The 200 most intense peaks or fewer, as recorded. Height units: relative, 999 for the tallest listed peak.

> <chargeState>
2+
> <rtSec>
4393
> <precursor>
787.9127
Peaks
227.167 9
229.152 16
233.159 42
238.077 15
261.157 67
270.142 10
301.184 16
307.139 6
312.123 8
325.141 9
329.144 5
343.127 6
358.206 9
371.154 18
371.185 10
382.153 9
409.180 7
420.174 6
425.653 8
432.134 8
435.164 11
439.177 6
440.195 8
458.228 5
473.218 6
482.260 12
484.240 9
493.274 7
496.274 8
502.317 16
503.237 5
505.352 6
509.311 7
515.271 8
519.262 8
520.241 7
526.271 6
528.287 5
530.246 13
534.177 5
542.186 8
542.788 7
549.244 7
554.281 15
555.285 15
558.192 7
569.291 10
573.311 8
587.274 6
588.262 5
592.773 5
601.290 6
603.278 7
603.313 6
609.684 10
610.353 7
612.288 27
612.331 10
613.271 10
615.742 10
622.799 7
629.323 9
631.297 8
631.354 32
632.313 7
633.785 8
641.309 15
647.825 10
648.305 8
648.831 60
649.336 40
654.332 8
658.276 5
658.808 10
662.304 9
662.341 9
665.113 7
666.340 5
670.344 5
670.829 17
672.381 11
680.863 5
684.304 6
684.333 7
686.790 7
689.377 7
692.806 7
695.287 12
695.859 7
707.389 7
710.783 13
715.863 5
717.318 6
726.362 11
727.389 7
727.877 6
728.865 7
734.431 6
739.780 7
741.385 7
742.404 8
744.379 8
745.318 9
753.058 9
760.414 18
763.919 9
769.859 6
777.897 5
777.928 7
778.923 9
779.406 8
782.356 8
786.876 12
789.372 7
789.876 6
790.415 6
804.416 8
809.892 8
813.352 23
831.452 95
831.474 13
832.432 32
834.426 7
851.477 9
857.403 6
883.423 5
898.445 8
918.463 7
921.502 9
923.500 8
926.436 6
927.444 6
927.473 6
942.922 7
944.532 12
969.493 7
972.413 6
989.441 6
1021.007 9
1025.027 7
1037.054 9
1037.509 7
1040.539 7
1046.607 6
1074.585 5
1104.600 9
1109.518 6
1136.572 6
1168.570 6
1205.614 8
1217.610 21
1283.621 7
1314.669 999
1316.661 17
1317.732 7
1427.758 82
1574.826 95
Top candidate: FLPDGTIAEEILEK (0.99)
PTMs: none | Molecular formula: C72H115N15O24 | Calculated monoisotopic mass: 1573.8239 Da | Error: -8.3 ppm | Share of listed intensity explained: 60% | Bond coverage: 8 of 13 | Stretches of unproven order: D4-T6, I11-K14
Fragment matches: a2 = 233.159, b2 = 261.157, b3 = 358.206, internal PDGT = 371.154, internal PDGTI = 484.240, y4 = 502.317, y10-H2O²⁺ = 542.788, a6 = 603.313, b6 = 631.297, y5 = 631.354, y12-H2O²⁺ = 648.831, y12-H2O²⁺ iso1 = 649.336, y6-H2O = 742.404, b7 = 744.379, y6 = 760.414, parent-H2O²⁺ = 778.923, parent-NH3²⁺ = 779.406, y7 = 831.452, y8 = 944.532, b11-H2O = 1168.570, y11 = 1217.610, y12 = 1314.669, y13 = 1427.758, parent = 1574.826

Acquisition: Proteolysis: trypsin.